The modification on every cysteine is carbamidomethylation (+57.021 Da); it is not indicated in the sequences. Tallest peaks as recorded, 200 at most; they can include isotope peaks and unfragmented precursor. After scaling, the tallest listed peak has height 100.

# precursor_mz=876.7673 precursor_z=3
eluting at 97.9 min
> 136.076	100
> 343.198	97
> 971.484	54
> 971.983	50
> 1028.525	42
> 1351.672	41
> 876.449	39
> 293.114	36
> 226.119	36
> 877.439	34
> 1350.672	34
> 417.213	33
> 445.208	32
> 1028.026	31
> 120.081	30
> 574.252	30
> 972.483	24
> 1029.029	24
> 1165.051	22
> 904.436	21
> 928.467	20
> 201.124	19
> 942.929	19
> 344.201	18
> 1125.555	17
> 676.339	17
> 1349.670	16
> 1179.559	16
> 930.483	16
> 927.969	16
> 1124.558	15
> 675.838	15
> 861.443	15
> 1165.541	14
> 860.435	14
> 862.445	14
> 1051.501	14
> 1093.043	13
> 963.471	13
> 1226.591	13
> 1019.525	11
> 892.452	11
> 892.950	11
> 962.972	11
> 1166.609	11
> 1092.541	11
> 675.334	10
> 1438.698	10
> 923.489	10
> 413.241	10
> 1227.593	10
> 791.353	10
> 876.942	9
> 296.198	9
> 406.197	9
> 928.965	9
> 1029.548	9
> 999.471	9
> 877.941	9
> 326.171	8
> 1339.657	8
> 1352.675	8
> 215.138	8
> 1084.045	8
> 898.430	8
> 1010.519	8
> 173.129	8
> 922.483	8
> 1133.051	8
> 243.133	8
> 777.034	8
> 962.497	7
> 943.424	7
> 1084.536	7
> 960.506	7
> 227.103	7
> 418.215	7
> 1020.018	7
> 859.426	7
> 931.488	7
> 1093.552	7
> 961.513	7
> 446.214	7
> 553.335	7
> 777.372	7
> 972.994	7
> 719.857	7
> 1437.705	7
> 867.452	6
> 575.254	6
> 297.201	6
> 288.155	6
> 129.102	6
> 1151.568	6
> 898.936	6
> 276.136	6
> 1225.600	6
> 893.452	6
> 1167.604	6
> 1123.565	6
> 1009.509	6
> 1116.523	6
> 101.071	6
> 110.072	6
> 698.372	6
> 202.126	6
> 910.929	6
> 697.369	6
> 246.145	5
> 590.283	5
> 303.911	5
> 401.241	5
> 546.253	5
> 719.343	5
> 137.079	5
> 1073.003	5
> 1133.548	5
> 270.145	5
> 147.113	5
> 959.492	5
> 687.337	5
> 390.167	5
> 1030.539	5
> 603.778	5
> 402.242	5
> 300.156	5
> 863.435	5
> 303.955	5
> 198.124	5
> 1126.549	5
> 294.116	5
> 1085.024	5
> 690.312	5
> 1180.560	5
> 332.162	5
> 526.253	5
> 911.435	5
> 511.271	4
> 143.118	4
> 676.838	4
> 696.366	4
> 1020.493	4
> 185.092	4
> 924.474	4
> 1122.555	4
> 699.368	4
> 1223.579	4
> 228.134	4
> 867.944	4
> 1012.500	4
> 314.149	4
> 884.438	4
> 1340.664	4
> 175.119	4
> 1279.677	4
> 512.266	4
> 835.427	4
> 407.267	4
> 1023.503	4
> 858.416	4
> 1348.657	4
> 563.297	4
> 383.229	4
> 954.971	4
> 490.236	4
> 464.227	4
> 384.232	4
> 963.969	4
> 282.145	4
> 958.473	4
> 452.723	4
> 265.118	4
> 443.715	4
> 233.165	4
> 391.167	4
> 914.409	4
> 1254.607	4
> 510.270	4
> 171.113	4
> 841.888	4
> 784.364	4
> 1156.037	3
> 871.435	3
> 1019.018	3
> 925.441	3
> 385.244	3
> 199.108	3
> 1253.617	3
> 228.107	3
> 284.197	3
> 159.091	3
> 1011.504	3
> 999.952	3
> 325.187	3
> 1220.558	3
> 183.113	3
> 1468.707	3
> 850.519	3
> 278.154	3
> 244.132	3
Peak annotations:
y(1)	147.113
y(3)	407.267
y(8)	930.483
y(9)	1029.548
y(10)	1166.609
y(14) 2+	835.427
y(15) 2+	892.452
y(16) 2+	927.969
y(17) 2+	971.484
y(18) 2+	1028.026
y(19) 2+	1092.541
b(3)	282.145
b(4)	445.208
b(5)	574.252
b(6)	687.337
b(11)	1220.558
y(1)-H2O	129.102
y(12)-NH3 2+	696.366
y(17)-NH3 2+	962.972
y(18)-H2O 2+	1019.018
y(19)-NH3 2+	1084.045
b(3)-NH3	265.118
a(4)	417.213
a(5)	546.253
int LYE	406.197
int NHFI	512.266
imm(Q)	101.071
imm(H)	110.072
imm(F)	120.081
imm(Y)	136.076
imm(Y) M+1	137.079
a(4) M+1	418.215
b(4) M+1	446.214
b(5) M+1	575.254
y(15) 2+ M+1	892.950
y(15) 2+ M+2	893.452
y(16) 2+ M+1	928.467
y(16) 2+ M+2	928.965
y(8) M+1	931.488
y(17)-NH3 2+ M+1	963.471
y(17)-NH3 2+ M+2	963.969
y(17) 2+ M+1	971.983
y(17) 2+ M+2	972.483
y(17) 2+ M+3	972.994
y(18) 2+ M+1	1028.525
y(18) 2+ M+2	1029.029
y(19) 2+ M+1	1093.043
y(19) 2+ M+2	1093.552
y(10) M+1	1167.604
Candidate: [-17.0265]-QGLYELSANNFELHVSQGNHFIK - 90%
PTMs: cyclisation to pyroglutamate on the N-terminus
Molecular formula: C119H174N32O36
Calculated monoisotopic mass: 2627.2769 Da
Precursor mass error: +1.2 ppm
Taxon: Mus musculus
Precursor neutral mass: 2627.280 Da
Order taken from the database: Q1-L3, N10-F11, E12-L13, S16-H20, F21-I22
Probable second peptide in the scan: FRCPETLFQPSFIGM[+15.9949]ESAGIHETTYNSIMK, 4+, precursor 877.67. Ions: y(2) 278.154, b(6) 791.353, b(7) 904.436, b(8) 1051.501, b(9) 1179.559, y(10) 1223.579

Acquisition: The biological material was derived from Mus musculus. Enzyme used for proteolysis: trypsin. Tandem mass spectra were obtained on Q Exactive HF-X by means of HCD fragmentation.